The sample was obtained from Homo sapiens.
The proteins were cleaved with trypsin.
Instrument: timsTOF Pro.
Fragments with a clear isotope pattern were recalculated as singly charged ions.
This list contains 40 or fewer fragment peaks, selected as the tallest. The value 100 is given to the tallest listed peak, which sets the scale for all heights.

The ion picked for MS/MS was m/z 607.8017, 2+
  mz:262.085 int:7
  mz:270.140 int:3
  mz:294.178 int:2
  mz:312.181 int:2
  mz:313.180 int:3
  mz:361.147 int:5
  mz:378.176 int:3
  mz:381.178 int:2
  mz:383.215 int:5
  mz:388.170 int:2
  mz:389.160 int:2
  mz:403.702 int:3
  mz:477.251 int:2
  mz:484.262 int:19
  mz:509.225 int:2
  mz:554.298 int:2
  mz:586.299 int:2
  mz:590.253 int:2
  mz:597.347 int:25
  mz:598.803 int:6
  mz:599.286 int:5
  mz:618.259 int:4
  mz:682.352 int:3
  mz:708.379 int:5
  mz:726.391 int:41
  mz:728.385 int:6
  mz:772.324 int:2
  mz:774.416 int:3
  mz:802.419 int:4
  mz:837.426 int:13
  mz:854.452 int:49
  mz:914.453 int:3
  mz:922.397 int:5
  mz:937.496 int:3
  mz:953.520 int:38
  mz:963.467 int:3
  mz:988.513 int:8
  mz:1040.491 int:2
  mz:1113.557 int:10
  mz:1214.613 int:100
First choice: TC(+57.02)VQEITAHR
Certainty: near certain, 99%
PTMs: carbamidomethylation on C2; Elemental formula: C49H83N17O17S; Calculated monoisotopic mass: 1213.5874 Da; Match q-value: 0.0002; Measured neutral mass: 1213.589 Da; Order not fixed by the main ion series: none
Assigned peaks:
  mz:262.085 int:7 b2
  mz:270.140 int:3 ?
  mz:294.178 int:2 ?
  mz:312.181 int:2 y2
  mz:313.180 int:3 ?
  mz:361.147 int:5 b3
  mz:378.176 int:3 ?
  mz:381.178 int:2 ?
  mz:383.215 int:5 y3
  mz:388.170 int:2 ?
  mz:389.160 int:2 ?
  mz:403.702 int:3 ?
  mz:477.251 int:2 ?
  mz:484.262 int:19 y4
  mz:509.225 int:2 ?
  mz:554.298 int:2 ?
  mz:586.299 int:2 ?
  mz:590.253 int:2 ?
  mz:597.347 int:25 y5
  mz:598.803 int:6 prec-H2O^2
  mz:599.286 int:5 prec-NH3^2
  mz:618.259 int:4 b5
  mz:682.352 int:3 ?
  mz:708.379 int:5 y6-H2O
  mz:726.391 int:41 y6
  mz:728.385 int:6 ?
  mz:772.324 int:2 ?
  mz:774.416 int:3 ?
  mz:802.419 int:4 ?
  mz:837.426 int:13 y7-NH3
  mz:854.452 int:49 y7
  mz:914.453 int:3 ?
  mz:922.397 int:5 ?
  mz:937.496 int:3 ?
  mz:953.520 int:38 y8
  mz:963.467 int:3 ?
  mz:988.513 int:8 ?
  mz:1040.491 int:2 b9
  mz:1113.557 int:10 y9
  mz:1214.613 int:100 ?